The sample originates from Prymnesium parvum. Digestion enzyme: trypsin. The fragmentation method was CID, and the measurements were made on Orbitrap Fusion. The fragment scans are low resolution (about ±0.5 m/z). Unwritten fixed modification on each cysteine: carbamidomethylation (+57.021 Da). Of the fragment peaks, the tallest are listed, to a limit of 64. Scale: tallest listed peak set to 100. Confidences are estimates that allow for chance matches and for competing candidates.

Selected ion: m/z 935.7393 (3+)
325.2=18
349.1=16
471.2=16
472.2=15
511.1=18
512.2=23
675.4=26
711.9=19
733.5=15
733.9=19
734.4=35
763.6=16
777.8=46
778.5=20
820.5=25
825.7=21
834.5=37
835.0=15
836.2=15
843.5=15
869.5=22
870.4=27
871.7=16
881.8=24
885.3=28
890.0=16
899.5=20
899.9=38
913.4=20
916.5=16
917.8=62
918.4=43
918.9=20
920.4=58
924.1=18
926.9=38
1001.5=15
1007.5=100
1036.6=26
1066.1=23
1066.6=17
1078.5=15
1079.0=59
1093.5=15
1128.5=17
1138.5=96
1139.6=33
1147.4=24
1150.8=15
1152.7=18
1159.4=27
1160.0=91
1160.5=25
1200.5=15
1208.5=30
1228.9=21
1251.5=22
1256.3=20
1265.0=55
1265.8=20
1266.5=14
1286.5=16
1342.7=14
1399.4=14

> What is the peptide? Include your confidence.
IYIDM[Oxidation]NNRPEEYLMSNMYYDSK [0.99]

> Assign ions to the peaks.
- y3, 349.1
- y4, 512.2
- y5, 675.4
- y12-H2O^2+, 763.6
- b12^2+, 777.8
- b13^2+, 834.5
- b14^2+, 899.9
- y7, 920.4
- y8, 1007.5
- b8, 1036.6
- b17^2+, 1066.1
- y9, 1138.5
- y9 isotope, 1139.6
- y19^2+, 1208.5
- y10, 1251.5
- y20-H2O^2+, 1256.3
- y20^2+, 1265.0
- b20^2+, 1286.5

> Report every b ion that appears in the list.
b8, b12, b13, b14, b17 and b20.

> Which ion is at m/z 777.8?
The peak at m/z 777.8 is the ion b12^2+, which here means the first 12 residues (IYIDMNNRPEEY), charge 2+.

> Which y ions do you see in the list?
y3, y4, y5, y7, y8, y9, y10, y19 and y20.